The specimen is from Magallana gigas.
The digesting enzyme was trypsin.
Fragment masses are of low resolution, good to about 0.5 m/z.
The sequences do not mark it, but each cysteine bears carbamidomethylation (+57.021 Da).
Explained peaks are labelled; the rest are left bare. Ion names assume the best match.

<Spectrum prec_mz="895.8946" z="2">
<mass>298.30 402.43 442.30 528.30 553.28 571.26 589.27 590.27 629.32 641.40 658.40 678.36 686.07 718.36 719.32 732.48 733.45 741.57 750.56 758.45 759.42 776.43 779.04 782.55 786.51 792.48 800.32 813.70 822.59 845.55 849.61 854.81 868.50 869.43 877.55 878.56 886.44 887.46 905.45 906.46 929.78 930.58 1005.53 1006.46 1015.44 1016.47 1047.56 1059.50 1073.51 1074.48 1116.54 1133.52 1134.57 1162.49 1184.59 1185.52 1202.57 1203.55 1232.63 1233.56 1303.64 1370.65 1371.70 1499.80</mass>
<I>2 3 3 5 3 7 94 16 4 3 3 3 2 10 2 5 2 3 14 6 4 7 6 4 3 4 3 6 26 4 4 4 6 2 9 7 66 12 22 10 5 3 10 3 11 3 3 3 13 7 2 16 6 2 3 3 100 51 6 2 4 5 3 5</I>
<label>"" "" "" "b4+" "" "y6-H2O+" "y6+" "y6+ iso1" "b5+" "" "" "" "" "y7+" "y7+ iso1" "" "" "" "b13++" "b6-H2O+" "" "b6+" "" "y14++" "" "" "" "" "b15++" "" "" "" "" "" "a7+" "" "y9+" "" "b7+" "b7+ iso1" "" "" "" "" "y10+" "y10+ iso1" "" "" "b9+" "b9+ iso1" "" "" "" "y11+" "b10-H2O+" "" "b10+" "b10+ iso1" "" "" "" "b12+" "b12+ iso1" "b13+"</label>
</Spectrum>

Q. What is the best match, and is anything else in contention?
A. NIHYTFEPAEPAEGSE
How sure: firm, 99%
Alternatives: nothing close